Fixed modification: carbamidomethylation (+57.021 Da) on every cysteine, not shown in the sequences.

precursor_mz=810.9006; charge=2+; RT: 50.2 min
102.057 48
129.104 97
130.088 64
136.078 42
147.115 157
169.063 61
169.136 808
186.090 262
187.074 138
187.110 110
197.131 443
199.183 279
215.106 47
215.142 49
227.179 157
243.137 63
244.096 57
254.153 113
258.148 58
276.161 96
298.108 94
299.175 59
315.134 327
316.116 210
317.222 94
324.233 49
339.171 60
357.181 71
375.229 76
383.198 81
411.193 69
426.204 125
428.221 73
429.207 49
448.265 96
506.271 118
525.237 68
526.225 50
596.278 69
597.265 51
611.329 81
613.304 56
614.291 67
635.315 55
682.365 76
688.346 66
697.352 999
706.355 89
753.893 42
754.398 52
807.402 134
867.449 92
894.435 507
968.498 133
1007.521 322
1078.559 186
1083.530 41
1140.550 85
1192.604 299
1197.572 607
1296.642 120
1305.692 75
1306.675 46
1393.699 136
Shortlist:
1. AN[+0.9840]ELNALSTAEMVEK (confidence 85%)
PTMs: deamidation on N2
Monoisotopic mass: 1619.7713 Da
Mass error: +9.5 ppm
Bonds covered: 13 of 14
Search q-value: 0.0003
Species: Carnobacterium maltaromaticum
Measured neutral mass: 1619.787 Da
Stretches of unproven order: A1-N2
Peak annotations:
102.057  immonium E
129.104  y1-H2O+
130.088  y1-NH3+
147.115  y1+
169.063  b2-H2O+
187.074  b2+
258.148  y2-H2O+
276.161  y2+
298.108  b3-H2O+
299.175  internal LNA
316.116  b3+
339.171  internal ELN-H2O
357.181  internal ELN
375.229  y3+
411.193  b4-H2O+
428.221  internal ELNA
429.207  b4+
506.271  y4+
525.237  b5-H2O+
526.225  b5-NH3+
596.278  b6-H2O+
597.265  b6-NH3+
614.291  b6+
635.315  y5+
688.346  y6-H2O+
706.355  y6+
807.402  y7+
894.435  y8+
1007.521  y9+
1078.559  y10+
1192.604  y11+
1305.692  y12+

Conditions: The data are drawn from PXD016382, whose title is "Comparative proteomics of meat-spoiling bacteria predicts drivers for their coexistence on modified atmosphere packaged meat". Sample details: material: bacterial cells; medium: meat simulation medium; time: exponential growth phase. Digested with trypsin. Fragmentation: HCD; instrument: Q Exactive HF-X.